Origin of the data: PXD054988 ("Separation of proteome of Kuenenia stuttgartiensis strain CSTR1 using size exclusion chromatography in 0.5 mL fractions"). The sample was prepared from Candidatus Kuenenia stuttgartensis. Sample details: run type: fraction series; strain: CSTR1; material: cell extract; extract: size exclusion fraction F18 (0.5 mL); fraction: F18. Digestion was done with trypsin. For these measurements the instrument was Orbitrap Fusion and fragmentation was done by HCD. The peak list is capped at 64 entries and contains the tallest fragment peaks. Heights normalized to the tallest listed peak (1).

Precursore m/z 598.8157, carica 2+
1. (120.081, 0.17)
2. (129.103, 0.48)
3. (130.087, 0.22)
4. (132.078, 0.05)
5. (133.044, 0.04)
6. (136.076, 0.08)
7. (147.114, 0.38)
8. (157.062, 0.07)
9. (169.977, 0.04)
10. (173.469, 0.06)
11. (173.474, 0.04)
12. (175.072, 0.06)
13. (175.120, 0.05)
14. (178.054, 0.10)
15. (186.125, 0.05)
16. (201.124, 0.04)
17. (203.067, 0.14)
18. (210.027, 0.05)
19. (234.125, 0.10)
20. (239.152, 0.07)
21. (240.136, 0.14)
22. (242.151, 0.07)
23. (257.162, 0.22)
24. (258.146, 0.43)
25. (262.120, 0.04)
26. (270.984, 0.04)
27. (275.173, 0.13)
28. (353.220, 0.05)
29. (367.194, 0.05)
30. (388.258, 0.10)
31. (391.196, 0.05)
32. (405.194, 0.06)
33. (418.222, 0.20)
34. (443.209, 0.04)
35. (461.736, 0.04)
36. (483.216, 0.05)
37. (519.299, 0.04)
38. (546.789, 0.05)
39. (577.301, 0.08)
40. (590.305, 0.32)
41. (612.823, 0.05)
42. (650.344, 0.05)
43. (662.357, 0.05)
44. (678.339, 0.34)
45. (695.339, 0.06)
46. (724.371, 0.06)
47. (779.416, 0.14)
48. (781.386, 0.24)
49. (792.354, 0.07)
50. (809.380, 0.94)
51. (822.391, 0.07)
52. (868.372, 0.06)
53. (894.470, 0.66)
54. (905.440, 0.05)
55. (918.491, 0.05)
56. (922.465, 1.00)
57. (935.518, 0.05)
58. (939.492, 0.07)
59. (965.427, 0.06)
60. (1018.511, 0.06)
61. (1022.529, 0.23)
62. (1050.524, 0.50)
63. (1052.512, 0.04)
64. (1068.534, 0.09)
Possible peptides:
1. NFRPYMLQK	99%
Chemical formula: C55H85N15O13S; Theoretical neutral mass: 1195.6172 Da; Precursor mass error: -0.3 ppm; Neutral mass: 1195.617 Da; Order taken from the database: N1-F2, P4-Y5
Marked peaks: Imm-F = 120.081 | y1-H2O = 129.103 | y1-NH3 = 130.087 | Imm-Y = 136.076 | y1 = 147.114 | a2 = 234.125 | internal LQ = 242.151 | y2-H2O = 257.162 | y2-NH3 = 258.146 | b2 = 262.120 | y2 = 275.173 | y3 = 388.258 | b6²⁺ = 405.194 | b3 = 418.222 | b7²⁺ = 461.736 | y4 = 519.299 | prec-NH3²⁺ = 590.305 | a5 = 650.344 | b5 = 678.339 | y6 = 779.416 | a6 = 781.386 | b6-NH3 = 792.354 | b6 = 809.380 | a7 = 894.470 | b7-NH3 = 905.440 | y7-NH3 = 918.491 | b7 = 922.465 | y7 = 935.518 | a8 = 1022.529 | b8 = 1050.524